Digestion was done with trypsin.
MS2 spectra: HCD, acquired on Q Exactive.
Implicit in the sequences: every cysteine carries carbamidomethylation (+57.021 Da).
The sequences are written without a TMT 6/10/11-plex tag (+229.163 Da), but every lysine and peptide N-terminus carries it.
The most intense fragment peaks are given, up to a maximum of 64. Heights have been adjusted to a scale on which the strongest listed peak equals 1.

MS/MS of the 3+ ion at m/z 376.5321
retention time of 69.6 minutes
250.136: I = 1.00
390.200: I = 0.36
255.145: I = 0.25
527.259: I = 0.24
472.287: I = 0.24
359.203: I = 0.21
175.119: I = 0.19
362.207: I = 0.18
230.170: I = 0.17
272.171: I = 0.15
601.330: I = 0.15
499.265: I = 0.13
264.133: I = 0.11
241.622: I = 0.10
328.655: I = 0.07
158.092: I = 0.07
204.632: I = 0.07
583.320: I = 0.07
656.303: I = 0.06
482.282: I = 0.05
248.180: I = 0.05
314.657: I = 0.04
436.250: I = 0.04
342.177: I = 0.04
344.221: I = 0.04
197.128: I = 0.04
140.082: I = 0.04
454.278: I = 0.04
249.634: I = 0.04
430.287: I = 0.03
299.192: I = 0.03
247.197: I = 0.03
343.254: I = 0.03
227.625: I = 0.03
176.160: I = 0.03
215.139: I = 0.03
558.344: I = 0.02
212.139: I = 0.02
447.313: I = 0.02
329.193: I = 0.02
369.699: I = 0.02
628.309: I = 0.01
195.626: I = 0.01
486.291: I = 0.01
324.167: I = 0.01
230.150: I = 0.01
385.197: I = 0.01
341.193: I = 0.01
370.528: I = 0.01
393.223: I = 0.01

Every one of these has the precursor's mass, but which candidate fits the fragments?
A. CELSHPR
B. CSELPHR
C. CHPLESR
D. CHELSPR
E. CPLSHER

Option D. Tally of matched b and y ions: 4 for A, 3 for B, 6 for C, 12 for D and 3 for E.

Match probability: 99%
Fragment matches: 158.092 -> y1-NH3; 175.119 -> y1; 230.170 -> cleaved tag; 255.145 -> y2-NH3; 264.133 -> b2 2+; 272.171 -> y2; 328.655 -> b3 2+; 341.193 -> y3-H2O; 342.177 -> y3-NH3; 359.203 -> y3; 362.207 -> a1; 369.699 -> y6 2+; 370.528 -> parent-H2O 3+; 385.197 -> b4 2+; 390.200 -> b1; 454.278 -> y4-H2O; 472.287 -> y4; 499.265 -> a2; 527.259 -> b2; 583.320 -> y5-H2O; 601.330 -> y5; 628.309 -> a3; 656.303 -> b3